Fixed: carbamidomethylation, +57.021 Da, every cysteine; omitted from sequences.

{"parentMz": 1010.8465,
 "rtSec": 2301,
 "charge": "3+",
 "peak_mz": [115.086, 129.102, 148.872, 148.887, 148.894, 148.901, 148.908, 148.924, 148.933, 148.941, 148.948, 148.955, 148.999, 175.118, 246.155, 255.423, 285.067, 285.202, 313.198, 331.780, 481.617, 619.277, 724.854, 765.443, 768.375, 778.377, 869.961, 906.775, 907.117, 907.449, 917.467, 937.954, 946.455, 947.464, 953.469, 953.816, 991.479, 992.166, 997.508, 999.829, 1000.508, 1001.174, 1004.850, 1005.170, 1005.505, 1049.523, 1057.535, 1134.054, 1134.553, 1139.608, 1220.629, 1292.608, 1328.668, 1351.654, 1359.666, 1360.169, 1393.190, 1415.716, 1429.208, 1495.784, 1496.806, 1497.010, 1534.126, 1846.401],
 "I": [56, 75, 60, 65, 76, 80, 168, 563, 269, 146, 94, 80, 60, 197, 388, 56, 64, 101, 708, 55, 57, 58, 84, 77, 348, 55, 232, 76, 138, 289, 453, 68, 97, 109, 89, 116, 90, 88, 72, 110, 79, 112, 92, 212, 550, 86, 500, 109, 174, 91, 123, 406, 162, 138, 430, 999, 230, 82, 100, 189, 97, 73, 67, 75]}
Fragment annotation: y1 175.118, y2 246.155, y8 917.467, y11 1292.608, y12^2 724.854, y13^2 768.375, y16^2 946.455, y19^2 1134.054, y23^2 1359.666, y23^3 906.775, b3 313.198, b10 1139.608, b13 1495.784, b15^2 869.961, b18^2 1057.535, b21^2 1220.629, b23^2 1328.668, b24^2 1393.190, y24-NH3^2 1429.208, a2 129.102, a3 285.202, prec-H2O^3 1004.850, prec-NH3^3 1005.170, y23^3 13C 907.117, y23^3 13C2 907.449, prec-NH3^3 13C 1005.505, y19^2 13C 1134.553, y23^2 13C 1360.169
First choice: GVRPPKEFVEQVESRPYDVLNSEEAR (good, 90%)
Modifications: none
Monoisotopic mass: 3029.5207 Da
Intensity explained: 67%
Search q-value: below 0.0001
Neutral mass: 3029.518 Da
Order taken from the database: G1-R3, P4-E7, F8-E10, Q11-E13, P16-D18, V19-N21, S22-E23

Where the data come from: Origin (species): Prevotella intermedia ATCC 25611 = DSM 20706. Sample conditions: strain: ATCC 25611. The digestion used trypsin. Spectra from Orbitrap Fusion Lumos.